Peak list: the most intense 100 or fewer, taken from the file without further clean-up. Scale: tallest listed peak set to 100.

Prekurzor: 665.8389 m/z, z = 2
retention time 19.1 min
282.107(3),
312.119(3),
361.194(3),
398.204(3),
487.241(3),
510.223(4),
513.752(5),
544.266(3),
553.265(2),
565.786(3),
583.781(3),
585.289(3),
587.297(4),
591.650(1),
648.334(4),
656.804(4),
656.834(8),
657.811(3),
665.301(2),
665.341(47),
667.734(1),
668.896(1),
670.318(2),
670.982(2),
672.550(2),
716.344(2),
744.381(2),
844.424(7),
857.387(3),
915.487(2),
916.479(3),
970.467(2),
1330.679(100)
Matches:
#1 ISNTAKEPEWR, confident
Formula: C58H91N17O19
Theoretical neutral mass: 1329.6677 Da
Precursor error: -3.4 ppm
Share of listed intensity explained: 16%
Cleavages seen: 5 of 10
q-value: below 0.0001
Measured neutral mass: 1329.663 Da
Labelled peaks:
361.194	y2+
587.297	y4+
716.344	y5+
844.424	y6+
565.786	y9++
487.241	b5+
744.381	b7+
970.467	b9+
398.204	b4-H2O+
656.834	parent-H2O++

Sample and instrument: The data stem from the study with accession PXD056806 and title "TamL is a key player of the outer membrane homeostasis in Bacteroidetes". Biological source: Flavobacterium johnsoniae. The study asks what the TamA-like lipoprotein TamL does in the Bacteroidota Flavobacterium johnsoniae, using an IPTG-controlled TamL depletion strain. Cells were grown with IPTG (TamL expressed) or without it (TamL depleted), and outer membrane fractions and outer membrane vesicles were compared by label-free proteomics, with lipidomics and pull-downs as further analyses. Proteins were cut into peptides with trypsin. Instrument used: timsTOF Pro.